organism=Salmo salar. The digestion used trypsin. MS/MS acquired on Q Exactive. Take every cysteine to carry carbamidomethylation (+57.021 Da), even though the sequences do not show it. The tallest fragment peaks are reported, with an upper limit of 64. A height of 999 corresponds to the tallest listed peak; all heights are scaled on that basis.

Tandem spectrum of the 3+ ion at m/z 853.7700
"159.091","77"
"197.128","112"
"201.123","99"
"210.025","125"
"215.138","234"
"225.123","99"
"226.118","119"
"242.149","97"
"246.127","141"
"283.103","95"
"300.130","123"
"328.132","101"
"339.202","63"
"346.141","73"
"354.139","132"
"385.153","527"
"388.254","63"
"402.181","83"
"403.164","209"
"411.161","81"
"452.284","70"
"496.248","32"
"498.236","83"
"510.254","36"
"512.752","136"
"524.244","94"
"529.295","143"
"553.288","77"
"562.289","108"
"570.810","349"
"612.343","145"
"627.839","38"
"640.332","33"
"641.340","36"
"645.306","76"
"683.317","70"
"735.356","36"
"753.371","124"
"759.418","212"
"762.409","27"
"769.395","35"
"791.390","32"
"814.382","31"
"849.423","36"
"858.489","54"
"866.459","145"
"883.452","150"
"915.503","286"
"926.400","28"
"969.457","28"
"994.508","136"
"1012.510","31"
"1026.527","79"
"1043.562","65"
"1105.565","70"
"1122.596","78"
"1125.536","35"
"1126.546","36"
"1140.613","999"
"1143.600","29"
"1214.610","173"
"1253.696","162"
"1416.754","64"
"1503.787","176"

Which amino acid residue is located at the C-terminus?
K (lysine).

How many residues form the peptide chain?
Its length is 22 residues.

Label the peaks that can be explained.
388.254: y3, 612.343: y5, 759.418: y6, 858.489: y7, 915.503: y8, 1043.562: y9, 1140.613: y10, 570.810: y10^2, 1253.696: y11, 1416.754: y12, 1503.787: y13, 403.164: b3, 1026.527: y9-NH3, 1122.596: y10-H2O, 225.123: b2-H2O, 385.153: b3-H2O, 498.236: b4-H2O, 683.317: b6-H2O, 926.400: b8-NH3, 1125.536: b10-H2O, 215.138: a2, 201.123: internal IS, 226.118: internal PQ, 242.149: internal LQ, 300.130: internal QGN, 339.202: internal LPQ, 402.181: internal CLQ, 1126.546: b10-H2O 13C

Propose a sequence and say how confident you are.
#1 ELCLQGNQISYLPQGVFSHLQK [near certain, 99%]

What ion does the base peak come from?
That peak, m/z 1140.613, is y10: the last 10 residues (PQGVFSHLQK), charge 1+.

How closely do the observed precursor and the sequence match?
By calculation the m/z is 853.7723, which means an error of -2.7 ppm.

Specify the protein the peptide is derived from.
Carboxypeptidase N subunit 2 (zgc:153913, A0A1S3QZ02), residues 226 to 247.